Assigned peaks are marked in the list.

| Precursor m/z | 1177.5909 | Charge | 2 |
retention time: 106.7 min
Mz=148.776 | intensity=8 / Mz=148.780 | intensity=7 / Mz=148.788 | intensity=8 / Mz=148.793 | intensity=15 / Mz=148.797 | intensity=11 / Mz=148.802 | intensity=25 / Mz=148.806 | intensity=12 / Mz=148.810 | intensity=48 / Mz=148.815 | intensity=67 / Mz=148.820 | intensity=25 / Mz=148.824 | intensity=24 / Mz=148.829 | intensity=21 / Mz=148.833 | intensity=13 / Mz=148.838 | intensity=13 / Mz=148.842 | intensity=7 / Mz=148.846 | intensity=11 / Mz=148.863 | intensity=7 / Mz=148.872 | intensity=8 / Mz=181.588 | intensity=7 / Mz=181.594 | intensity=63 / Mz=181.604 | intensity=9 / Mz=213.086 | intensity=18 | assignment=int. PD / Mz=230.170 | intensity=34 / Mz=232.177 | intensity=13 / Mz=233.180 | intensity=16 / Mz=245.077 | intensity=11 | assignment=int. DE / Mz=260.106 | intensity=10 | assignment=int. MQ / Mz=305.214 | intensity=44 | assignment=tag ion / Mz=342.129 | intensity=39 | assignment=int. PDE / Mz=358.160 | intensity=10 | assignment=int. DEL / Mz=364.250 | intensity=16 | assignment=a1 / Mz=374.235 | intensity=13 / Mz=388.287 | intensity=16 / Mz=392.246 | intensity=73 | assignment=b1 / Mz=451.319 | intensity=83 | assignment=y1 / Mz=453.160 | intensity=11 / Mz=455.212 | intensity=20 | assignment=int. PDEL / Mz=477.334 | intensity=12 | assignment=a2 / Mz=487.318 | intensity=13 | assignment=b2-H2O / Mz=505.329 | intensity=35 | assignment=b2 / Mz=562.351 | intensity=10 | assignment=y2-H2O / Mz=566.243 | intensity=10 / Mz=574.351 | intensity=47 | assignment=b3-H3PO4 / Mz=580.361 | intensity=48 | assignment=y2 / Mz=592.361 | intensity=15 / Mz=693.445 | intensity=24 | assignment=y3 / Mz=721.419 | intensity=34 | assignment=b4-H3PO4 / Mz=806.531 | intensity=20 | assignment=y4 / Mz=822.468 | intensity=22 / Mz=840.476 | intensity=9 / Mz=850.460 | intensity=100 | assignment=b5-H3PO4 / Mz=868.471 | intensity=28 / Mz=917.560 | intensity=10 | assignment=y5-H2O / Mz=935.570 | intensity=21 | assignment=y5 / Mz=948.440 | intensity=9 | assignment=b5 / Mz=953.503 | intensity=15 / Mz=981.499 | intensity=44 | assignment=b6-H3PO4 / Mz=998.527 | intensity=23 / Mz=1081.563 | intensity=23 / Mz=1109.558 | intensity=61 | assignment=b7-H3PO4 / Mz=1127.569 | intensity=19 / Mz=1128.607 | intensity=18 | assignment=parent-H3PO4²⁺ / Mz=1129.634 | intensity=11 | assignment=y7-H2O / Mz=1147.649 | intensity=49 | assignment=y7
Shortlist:
* [TMTpro]-SLS[Phospho]FEMQPDELLEK[TMTpro] (prob. 0.99)
Calculated mass: 2353.1774 Da | Backbone bonds with an ion: 9 of 13 | Species: Mus musculus | Precursor neutral mass: 2353.167 Da

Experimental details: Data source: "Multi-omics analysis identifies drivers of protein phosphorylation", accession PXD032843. The sample was obtained from Mus musculus. Sample details: strain: Collaborative Cross strains (mixed in multiplex); material: heart; treatment: fasted 6 hours; extract: Fe-NTA phosphopeptide enrichment; multiplexed samples: male and female mice of 58 Collaborative Cross strains plus pooled reference. Proteolytic enzyme: trypsin. Fragmentation was done with HCD.